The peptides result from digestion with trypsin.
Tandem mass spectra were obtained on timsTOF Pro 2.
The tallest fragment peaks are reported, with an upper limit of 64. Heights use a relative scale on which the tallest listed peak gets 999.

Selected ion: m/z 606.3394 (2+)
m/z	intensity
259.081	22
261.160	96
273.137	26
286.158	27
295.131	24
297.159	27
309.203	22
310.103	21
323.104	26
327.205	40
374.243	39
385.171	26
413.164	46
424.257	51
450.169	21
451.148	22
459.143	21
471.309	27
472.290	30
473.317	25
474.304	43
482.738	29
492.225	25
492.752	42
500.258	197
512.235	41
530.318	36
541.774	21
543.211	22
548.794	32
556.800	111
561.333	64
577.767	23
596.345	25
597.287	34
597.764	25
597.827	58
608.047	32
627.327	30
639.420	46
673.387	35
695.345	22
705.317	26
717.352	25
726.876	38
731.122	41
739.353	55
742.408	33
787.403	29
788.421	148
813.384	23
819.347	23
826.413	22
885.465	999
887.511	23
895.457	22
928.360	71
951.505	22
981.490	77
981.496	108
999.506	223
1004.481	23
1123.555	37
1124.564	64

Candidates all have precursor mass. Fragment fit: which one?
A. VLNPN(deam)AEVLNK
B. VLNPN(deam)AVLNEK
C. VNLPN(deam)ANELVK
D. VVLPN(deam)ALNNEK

VLNPN(deam)AEVLNK, candidate A.

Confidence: confident
Peak identities: y2 at 261.160; b3 at 327.205; y3 at 374.243; internal PN(deam)AE at 413.164; b4 at 424.257; y4 at 473.317; y9++ at 500.258; internal PN(deam)AEV at 512.235; y10++ at 556.800; precursor-NH3++ at 597.827; y6 at 673.387; b7 at 739.353; y7 at 788.421; y8 at 885.465; b9 at 951.505; y9-H2O at 981.496; y9 at 999.506